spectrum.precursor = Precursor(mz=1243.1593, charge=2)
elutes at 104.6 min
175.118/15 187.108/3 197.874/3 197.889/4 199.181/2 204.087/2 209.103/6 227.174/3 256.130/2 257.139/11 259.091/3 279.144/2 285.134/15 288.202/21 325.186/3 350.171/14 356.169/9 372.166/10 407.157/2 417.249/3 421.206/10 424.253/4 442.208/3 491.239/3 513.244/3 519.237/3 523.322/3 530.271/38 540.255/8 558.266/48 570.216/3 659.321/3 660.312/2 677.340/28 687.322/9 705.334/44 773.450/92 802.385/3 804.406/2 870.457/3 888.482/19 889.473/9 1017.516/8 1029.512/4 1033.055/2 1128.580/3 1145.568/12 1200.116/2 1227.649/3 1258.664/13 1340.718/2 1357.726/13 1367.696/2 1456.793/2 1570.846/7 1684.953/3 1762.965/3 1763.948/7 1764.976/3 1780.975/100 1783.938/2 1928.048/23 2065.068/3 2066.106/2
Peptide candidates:
  SVYAHFPINVVIQEN[Deamidated]GSLVEIR: confident
Calculated mass: 2484.3013 Da | Mass error: +1.1 ppm | Bonds covered: 17 of 21 | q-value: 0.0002 | From protein: Large ribosomal subunit protein uL6 (RPL9, P32969) | Organism: Homo sapiens | Stretches of unproven order: S1-V2, G16-V19
Peak labels:
175.12,y_1
288.20,y_2
417.25,y_3
773.45,y_7
888.48,y_8
1017.52,y_9
1145.57,y_10
1258.66,y_11
1357.73,y_12
1456.79,y_13
1570.85,y_14
1780.98,y_16
1928.05,y_17
1033.06,y_18(2+)
187.11,b_2
350.17,b_3
421.21,b_4
558.27,b_5
705.33,b_6
802.39,b_7
1029.51,b_9
1128.58,b_10
1227.65,b_11
1340.72,b_12
870.46,y_8-H2O
1762.97,y_16-H2O
1763.95,y_16-NH3
540.26,b_5-H2O
687.32,b_6-H2O
530.27,a_5
677.34,a_6
209.10,internal-AH
257.14,internal-HF-CO
285.13,internal-HF
325.19,internal-PIN
356.17,internal-AHF
372.17,internal-YAH
424.25,internal-PINV
519.24,internal-YAHF
523.32,internal-PINVV

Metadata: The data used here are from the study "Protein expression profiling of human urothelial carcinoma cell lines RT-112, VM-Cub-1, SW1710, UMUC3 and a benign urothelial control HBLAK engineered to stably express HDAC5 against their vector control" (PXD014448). The sample under study is from Homo sapiens. Enzyme: trypsin. Which instrument and fragmentation? Q Exactive and HCD.